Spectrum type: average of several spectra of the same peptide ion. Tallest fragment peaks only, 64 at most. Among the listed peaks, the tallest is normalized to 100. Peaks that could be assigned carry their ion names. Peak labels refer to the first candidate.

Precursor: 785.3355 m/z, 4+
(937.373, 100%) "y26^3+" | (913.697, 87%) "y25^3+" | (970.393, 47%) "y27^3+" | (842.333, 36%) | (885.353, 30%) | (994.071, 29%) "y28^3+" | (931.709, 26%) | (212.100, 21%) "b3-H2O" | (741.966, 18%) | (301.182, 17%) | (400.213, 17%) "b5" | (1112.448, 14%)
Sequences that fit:
1) ASAVASQGEDGPSHDMVQEHGEDGWGNSQR | 0.60

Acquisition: The sample derives from Zea mays. Note that fragmentation was by CID.